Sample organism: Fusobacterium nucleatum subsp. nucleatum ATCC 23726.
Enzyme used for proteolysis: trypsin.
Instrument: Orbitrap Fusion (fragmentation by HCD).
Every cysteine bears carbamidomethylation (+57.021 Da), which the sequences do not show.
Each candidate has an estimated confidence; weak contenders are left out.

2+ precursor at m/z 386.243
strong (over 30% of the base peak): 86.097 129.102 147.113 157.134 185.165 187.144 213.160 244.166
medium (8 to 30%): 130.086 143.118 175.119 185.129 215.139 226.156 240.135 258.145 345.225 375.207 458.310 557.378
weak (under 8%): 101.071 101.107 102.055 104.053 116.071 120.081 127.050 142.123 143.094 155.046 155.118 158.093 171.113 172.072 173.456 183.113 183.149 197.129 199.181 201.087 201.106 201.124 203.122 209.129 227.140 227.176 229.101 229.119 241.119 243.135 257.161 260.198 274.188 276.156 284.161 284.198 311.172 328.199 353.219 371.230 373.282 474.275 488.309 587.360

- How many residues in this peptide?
  7 residues long.

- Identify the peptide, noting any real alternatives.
  AIIVMPK
Confidence: confident, 98%

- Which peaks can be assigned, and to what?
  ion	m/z
y1	147.11
y2	244.17
y3	375.21
y4	474.28
y5	587.36
b2	185.13
y1-H2O	129.10
y1-NH3	130.09
y2-H2O	226.16
y2-NH3	227.14
a2	157.13
int(IV-CO)	185.17
int(II-CO)	199.18
int(MP-CO)	201.11
int(IV)	213.16
int(II)	227.18
int(MP)	229.10
imm. L/I	86.10
imm. K	101.11
imm. M	104.05